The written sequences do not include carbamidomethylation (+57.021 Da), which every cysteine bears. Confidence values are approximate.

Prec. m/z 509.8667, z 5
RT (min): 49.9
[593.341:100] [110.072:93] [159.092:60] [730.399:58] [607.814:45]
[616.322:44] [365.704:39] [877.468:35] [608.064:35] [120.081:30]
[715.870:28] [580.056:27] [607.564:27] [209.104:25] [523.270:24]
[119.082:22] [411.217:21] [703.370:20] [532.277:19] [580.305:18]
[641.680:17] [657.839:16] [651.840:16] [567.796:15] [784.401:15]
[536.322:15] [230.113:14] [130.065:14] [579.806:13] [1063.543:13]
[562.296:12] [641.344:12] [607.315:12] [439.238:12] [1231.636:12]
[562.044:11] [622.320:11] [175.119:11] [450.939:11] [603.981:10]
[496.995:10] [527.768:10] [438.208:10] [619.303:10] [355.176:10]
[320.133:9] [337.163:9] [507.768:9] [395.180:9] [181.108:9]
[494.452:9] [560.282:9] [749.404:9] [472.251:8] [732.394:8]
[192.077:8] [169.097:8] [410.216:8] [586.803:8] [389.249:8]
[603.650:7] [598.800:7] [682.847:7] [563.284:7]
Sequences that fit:
- TQAHWLLQHGAAPAWFHGFITR | 99%
PTMs: none | Chemical formula: C121H169N35O27 | Calculated monoisotopic mass: 2544.2927 Da | Error: +1.7 ppm | Backbone bonds with an ion: 17 of 21 | Species: Homo sapiens
Labelled peaks:
* 175.119 = y1
* 389.249 = y3
* 536.322 = y4
* 593.341 = y5
* 730.399 = y6
* 365.704 = y6(2+)
* 877.468 = y7
* 439.238 = y7(2+)
* 1063.543 = y8
* 532.277 = y8(2+)
* 567.796 = y9(2+)
* 1231.636 = y10
* 616.322 = y10(2+)
* 411.217 = y10(3+)
* 651.840 = y11(2+)
* 715.870 = y13(2+)
* 784.401 = y14(2+)
* 523.270 = y14(3+)
* 603.650 = y16(3+)
* 641.344 = y17(3+)
* 703.370 = y18(3+)
* 230.113 = b2
* 438.208 = b4
* 586.803 = b10(2+)
* 622.320 = b11(2+)
* 657.839 = b12(2+)
* 607.315 = y10-H2O(2+)
* 607.814 = y10-NH3(2+)
* 410.216 = a4
* 169.097 = AP internal
* 181.108 = AH-CO internal
* 209.104 = AH internal
* 337.163 = QAH internal
* 355.176 = PAW internal
* 395.180 = AHW internal
* 110.072 = H immonium
* 120.081 = F immonium
* 159.092 = W immonium
* 603.981 = y16(3+) iso1
* 641.680 = y17(3+) iso1

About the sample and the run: The biological source of the sample is Homo sapiens. The proteins had been digested by trypsin. Fragmentation | HCD.